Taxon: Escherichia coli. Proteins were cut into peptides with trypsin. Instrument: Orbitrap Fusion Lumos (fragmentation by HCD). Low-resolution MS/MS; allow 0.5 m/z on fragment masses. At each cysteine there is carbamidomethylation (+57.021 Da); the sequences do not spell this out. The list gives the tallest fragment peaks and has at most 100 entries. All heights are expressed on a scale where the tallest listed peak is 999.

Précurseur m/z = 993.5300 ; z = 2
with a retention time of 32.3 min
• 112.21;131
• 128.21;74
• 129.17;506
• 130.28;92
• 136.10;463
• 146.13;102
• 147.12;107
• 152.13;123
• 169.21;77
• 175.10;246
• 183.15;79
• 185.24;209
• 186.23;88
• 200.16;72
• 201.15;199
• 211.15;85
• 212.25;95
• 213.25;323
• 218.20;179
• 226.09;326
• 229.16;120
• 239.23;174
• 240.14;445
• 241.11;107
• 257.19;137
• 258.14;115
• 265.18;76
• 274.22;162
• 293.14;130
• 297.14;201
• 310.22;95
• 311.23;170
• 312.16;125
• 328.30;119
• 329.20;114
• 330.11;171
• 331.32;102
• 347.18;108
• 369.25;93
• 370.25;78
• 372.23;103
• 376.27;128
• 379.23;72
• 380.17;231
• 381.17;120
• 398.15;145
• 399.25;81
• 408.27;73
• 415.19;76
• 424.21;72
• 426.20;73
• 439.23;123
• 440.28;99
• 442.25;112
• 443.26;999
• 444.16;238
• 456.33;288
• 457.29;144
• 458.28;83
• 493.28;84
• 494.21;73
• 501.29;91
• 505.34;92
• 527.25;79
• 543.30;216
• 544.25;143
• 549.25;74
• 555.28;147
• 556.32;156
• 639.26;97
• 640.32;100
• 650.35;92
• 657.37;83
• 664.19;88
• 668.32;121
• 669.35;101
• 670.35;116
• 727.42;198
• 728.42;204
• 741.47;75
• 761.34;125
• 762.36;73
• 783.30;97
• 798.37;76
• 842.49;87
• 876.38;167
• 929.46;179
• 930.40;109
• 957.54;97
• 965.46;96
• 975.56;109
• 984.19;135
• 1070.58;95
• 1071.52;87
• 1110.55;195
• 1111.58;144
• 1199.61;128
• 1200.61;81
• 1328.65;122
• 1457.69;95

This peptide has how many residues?
18 residues.

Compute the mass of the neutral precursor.
1985.045 Da, calculated as (m/z − 1.00728) × 2.

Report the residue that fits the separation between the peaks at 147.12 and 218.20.
The gap equals 71.08 and corresponds to alanine (A), which has a residue mass of 71.04.

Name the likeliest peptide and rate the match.
VLYEKQDPAGSELLPQAK (prob. 0.99)

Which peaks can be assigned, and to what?
129.17 y1-18 | 136.10 imm(Y) | 147.12 y1 | 185.24 a2 | 200.16 y2-18 | 201.15 y2-17 | 213.25 b2 | 218.20 y2 | 376.27 b3 | 426.20 y4-17 | 443.26 y4 | 444.16 y4 iso1 | 505.34 b4 | 556.32 y5 | 741.47 y14(2+) | 761.34 b6 | 762.36 b6 iso1 | 798.37 y7 | 876.38 b7 | 1110.55 y11 | 1111.58 y11 iso1

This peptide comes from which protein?
DNA-binding protein YbiB (ybiB, A0A9Q7EEU5), residues 252 to 269.

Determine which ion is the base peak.
Ion y4 is the peak at m/z 443.26: the last 4 residues (PQAK), charge 1+.

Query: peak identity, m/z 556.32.
The identity of the m/z 556.32 peak is y5: the last 5 residues (LPQAK), charge 1+.

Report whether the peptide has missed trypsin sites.
1, C-terminal to K5.